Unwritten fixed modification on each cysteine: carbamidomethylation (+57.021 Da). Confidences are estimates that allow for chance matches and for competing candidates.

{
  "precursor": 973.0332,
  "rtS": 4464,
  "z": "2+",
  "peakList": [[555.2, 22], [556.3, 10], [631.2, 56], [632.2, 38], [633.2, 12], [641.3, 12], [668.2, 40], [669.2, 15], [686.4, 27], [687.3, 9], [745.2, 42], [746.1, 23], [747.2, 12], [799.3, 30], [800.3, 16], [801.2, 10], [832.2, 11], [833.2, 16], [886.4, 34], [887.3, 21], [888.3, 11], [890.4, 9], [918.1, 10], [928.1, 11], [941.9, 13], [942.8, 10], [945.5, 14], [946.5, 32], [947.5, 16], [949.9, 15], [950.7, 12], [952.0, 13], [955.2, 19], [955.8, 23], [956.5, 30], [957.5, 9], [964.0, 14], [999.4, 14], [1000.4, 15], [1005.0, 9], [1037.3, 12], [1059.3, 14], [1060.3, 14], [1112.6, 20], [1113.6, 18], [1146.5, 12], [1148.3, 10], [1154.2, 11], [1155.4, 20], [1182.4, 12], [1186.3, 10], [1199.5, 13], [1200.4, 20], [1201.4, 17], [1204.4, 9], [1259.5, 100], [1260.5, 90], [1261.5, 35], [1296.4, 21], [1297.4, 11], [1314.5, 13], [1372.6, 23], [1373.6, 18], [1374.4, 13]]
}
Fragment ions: 799.3 [y7], 886.4 [y8 +S], 999.4 [y9 +L], 1259.5 [y11 +PY], 1372.6 [y12 +L], 686.4 [b7], 946.5 [b9 +PY], 1059.3 [b10 +L], 1146.5 [b11 +S], 555.2 [b6-H2O], 668.2 [b7-H2O], 964.0 [prec-H2O++], 556.3 [b6-H2O M+1], 669.2 [b7-H2O M+1], 687.3 [b7 M+1], 800.3 [y7 M+1], 887.3 [y8 M+1], 947.5 [b9 M+1], 1260.5 [y11 M+1], 1373.6 [y12 M+1]
Match: IGTGMILPYLSPQLTGQR, strong
Modified residues: none
Elemental formula: C87H145N23O25S
Calculated mass: 1944.0503 Da
Share of listed intensity explained: 43%
Bonds covered: 5 of 17
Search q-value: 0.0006
Residues the ladder does not order: I1-I6, P8-Y9, P12-R18

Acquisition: Enzyme: trypsin. Fragmentation = CID. Fragment masses are of low resolution, good to about 0.5 m/z.